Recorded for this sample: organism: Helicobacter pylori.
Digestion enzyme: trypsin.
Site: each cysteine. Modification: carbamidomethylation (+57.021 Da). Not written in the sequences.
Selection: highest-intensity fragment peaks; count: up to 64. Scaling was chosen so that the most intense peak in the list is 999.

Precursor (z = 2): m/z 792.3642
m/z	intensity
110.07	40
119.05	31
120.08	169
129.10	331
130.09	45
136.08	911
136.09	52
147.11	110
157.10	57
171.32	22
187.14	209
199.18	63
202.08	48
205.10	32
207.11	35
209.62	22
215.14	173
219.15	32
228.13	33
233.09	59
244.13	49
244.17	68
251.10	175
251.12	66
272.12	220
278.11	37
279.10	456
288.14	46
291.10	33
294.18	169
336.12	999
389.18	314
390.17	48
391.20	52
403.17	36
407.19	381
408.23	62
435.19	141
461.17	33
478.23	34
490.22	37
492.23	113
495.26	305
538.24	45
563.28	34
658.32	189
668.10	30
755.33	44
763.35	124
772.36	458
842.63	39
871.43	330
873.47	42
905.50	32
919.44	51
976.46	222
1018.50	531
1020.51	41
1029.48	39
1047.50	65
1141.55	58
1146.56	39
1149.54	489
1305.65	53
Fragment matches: 147.11 = y1, 294.18 = y2, 408.23 = y3, 495.26 = y4, 658.32 = y5, 772.36 = y6, 871.43 = y7, 1018.50 = y8, 1149.54 = y9, 279.10 = b2, 336.12 = b3, 435.19 = b4, 129.10 = y1-H2O, 130.09 = y1-NH3, 391.20 = y3-NH3, 478.23 = y4-NH3, 755.33 = y6-NH3, 251.10 = a2, 407.19 = a4, 157.10 = GV internal, 202.08 = SN internal, 272.12 = DGV internal, 278.11 = NY internal, 288.14 = GVM internal, 403.17 = DGVM internal, 120.08 = F immonium, 136.08 = Y immonium
Best hit: YDGVMFVNYSNFK
ID confidence: high
Other candidates: n/a
Precursor error: +0.8 ppm
Intensity explained: 73%
Protein's organism: Helicobacter pylori
Precursor neutral mass: 1582.714 Da
Order not fixed by the main ion series: Y1-D2
Likely also present: FGVSATPTVVAGAAVAGGVAAESEEK, charge 3, m/z 792.41; its peaks: 205.10 = b2, 492.23 = y4, 563.28 = b6, 763.35 = y7, 919.44 = y9, 976.46 = y10, 1047.50 = y11, 1146.56 = y12